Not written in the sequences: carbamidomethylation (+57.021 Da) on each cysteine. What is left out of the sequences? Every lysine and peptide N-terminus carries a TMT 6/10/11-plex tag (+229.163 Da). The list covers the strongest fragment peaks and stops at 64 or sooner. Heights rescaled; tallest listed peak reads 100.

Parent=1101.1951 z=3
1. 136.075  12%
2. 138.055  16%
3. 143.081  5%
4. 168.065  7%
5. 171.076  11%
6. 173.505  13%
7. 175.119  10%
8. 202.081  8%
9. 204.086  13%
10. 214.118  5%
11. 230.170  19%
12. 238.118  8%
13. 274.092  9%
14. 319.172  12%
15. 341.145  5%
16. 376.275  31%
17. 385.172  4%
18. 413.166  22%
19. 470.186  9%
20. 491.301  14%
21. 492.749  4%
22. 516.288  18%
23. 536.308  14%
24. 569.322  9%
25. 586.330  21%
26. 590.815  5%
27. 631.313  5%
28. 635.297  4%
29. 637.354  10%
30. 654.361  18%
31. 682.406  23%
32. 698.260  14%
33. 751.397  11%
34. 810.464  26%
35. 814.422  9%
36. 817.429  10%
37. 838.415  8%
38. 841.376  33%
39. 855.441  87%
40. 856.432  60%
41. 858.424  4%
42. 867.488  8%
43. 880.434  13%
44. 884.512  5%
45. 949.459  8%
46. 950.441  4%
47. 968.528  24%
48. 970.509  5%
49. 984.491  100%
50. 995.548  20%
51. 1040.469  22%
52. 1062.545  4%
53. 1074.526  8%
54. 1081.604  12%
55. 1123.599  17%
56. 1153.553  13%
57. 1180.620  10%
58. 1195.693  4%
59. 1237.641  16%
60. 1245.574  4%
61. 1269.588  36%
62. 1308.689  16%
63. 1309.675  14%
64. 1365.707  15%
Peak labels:
- 175.119: y1
- 230.170: tag ion
- 319.172: y3
- 341.145: internal GP[Oxidation]P[Oxidation]G
- 385.172: internal TGP[Oxidation]P[Oxidation]
- 413.166: internal P[Oxidation]P[Oxidation]GE
- 470.186: internal P[Oxidation]GEP[Oxidation]G
- 492.749: y10²⁺
- 569.322: b4
- 586.330: y6
- 635.297: y13²⁺
- 682.406: b5
- 810.464: b6
- 814.422: y8
- 841.376: y17²⁺
- 867.488: b7
- 984.491: y10
- 995.548: b8
- 1123.599: b9
- 1180.620: b10
- 1237.641: b11
- 1269.588: y13
- 1308.689: b12
- 1365.707: b13
Potential peptides:
  GPQGLQGQQGGAGPTGP[Oxidation]P[Oxidation]GEP[Oxidation]GDP[Oxidation]GPMGPIGSR, probability 60%
  GPQGLQGQQGGAGP[Oxidation]TGPP[Oxidation]GEP[Oxidation]GDP[Oxidation]GPMGPIGSR, probability 10%
  another sequence or form, probability 30%
The peaks do not settle the modification site.
Measured neutral mass: 3300.563 Da

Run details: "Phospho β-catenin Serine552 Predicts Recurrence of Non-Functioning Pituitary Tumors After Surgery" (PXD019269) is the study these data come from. Source organism: Homo sapiens. Recorded for this sample: material: pituitary tumour tissue; clinical group: non-functioning pituitary tumour; extract: TiO2 phosphopeptide enrichment; tmt channels: non-invasive/non-recurrent (126), invasive (127, 129), recurrent (130); fraction: bRPLC fraction 12. The digestion used trypsin. Instrument: LTQ Orbitrap; fragmentation: HCD.